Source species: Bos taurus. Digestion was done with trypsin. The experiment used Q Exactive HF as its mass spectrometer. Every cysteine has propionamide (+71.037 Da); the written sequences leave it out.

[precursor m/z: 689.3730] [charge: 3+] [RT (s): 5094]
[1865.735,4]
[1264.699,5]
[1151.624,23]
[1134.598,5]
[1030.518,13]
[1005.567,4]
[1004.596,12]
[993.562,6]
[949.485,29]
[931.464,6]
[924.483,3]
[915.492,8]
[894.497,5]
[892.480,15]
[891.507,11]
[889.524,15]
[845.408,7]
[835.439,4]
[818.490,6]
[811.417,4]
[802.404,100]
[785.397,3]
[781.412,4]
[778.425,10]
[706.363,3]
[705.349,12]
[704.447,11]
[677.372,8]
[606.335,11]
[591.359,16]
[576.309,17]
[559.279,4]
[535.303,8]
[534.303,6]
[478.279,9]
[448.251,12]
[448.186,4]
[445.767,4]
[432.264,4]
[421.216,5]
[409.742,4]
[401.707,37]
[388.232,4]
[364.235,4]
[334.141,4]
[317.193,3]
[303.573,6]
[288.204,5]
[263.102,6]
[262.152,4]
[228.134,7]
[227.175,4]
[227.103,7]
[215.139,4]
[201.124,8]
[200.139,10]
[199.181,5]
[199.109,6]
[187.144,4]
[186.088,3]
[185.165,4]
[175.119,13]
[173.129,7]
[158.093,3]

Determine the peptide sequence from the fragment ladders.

Precursor record: m/z 689.3730 | charge 3+ | neutral mass 2065.097 Da.

y series, read from the C-terminus, starting from water plus a proton (19.018):
y1 175.119: +156.101 = R
y2 262.152: +87.033 = S
y 448.251: +186.099 = a gap that fits W, or S + V (order open)
y 576.309: +128.058 = Q
y 705.349: +129.040 = E
y 802.404: +97.055 = P
y 915.492: +113.088 = L/I
y 1030.518: +115.026 = D
From: last y ion; to: whole peptide (MH+); difference: 1035.59 = an open gap

For the b series, read from the N-terminus and start from a proton (1.007):
b2 228.134: +227.127 = a gap that fits A + R, or L/I + N, or Q + V (order open)
b4 478.279: +250.145 = a gap that fits H + L/I (order open)
b5 591.359: +113.080 = L/I
b6 704.447: +113.088 = L/I
b7 818.490: +114.043 = N
b8 889.524: +71.034 = A
b10 1151.624: +262.100 = a gap that fits D + F, or M + M (order open)
b11 1264.699: +113.075 = L/I

Between the cleavages of b 889.524 and y 1030.518, by the precursor mass: 147.07 = F

That gives [gap 227.127][gap 250.145]LLNAFDLPEQ[gap 186.099]SR; these steps do not settle the rest. I and L are not distinguished.

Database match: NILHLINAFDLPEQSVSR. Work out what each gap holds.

227.127 Da is NI, whose residues add up to 227.127.
250.145 Da is LH, whose residues add up to 250.143.
186.099 Da is SV, whose residues add up to 186.100.
Its calculated mass is 2065.096 Da, and the precursor gives 2065.097.

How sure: 0.99
Annotated peaks: 158.093 y1-NH3, 175.119 y1, 186.088 internal NA, 199.109 internal PE-CO, 199.181 internal IL-CO, 200.139 a2, 227.103 internal PE, 227.175 internal IL, 228.134 b2, 262.152 y2, 263.102 internal FD, 334.141 internal AFD, 364.235 internal ILH, 401.707 y7++, 448.186 internal NAFD, 448.251 y4, 478.279 b4, 559.279 y5-NH3, 576.309 y5, 591.359 b5, 704.447 b6, 705.349 y6, 802.404 y7, 818.490 b7, 889.524 b8, 915.492 y8, 1030.518 y9, 1134.598 b10-NH3, 1151.624 b10, 1264.699 b11